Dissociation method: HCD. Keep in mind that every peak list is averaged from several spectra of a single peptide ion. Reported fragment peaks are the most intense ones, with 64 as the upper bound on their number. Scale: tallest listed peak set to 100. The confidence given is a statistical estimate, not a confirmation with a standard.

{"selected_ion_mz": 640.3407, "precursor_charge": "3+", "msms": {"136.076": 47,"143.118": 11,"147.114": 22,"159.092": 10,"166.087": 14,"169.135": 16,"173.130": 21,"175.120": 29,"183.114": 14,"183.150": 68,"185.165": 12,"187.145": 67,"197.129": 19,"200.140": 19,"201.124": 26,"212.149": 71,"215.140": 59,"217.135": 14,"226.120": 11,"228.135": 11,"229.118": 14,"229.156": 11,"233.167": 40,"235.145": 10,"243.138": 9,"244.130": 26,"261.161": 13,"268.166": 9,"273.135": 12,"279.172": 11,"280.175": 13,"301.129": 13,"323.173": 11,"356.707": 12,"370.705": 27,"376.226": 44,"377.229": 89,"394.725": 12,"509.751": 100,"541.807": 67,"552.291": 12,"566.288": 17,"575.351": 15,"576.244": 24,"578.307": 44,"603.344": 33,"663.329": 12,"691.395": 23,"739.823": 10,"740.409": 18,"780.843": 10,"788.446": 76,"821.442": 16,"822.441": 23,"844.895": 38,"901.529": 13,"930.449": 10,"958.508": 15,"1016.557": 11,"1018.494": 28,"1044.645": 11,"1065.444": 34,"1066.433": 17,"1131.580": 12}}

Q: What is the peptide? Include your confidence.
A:
* RFWLHYDLPLGAFAGR [0.99]

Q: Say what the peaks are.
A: 175.120 y1 | 578.307 y6 | 691.395 y7 | 788.446 y8 | 394.725 y8^2 | 901.529 y9 | 1016.557 y10 | 603.344 b4 | 740.409 b5 | 370.705 b5^2 | 1018.494 b7 | 509.751 b7^2 | 1131.580 b8 | 566.288 b8^2 | 575.351 a4 | 268.166 PLG internal | 136.076 imm(Y) | 159.092 imm(W)

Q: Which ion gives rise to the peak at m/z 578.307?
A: The peak at m/z 578.307 belongs to y6, i.e. the last 6 residues (GAFAGR), charge 1+.

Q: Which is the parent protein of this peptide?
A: Glycogen debranching enzyme (glgX, P15067), residues 402 to 417.

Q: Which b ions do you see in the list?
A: b4, b5, b7 and b8.

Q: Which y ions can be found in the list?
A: y1, y6, y7, y8, y9 and y10.